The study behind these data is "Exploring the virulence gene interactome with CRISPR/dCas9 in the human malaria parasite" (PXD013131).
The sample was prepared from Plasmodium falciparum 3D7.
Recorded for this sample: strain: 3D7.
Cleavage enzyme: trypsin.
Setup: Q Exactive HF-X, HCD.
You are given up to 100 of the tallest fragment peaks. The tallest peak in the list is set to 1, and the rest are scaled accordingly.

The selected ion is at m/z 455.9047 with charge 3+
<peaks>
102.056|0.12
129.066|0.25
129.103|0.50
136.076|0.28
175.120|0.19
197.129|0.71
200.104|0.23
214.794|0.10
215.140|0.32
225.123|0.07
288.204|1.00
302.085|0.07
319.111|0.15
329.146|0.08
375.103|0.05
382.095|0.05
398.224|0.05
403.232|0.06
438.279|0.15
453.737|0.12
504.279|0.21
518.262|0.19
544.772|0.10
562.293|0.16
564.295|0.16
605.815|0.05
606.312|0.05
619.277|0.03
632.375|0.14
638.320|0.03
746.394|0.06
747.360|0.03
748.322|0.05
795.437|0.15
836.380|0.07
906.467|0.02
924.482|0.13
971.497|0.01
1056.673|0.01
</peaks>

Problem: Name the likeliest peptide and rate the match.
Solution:
* EIAQEYKTDLR: secure, 99%

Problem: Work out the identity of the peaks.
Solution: 288.204: y2+, 215.140: a2+, 136.076: Imm-Y, 200.104: internal-AQ, 504.279: y4+, 175.120: y1+, 518.262: y8-NH3++, 562.293: y9++, 795.437: y6+, 632.375: y5+, 924.482: y7+, 453.737: y7-H2O++, 102.056: a1+, 329.146: internal-AQE, 225.123: b2-H2O+, 403.232: y3+, 398.224: y6++, 906.467: y7-H2O+

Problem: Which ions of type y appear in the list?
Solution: y1, y2, y3, y4, y5, y6, y7 and y9.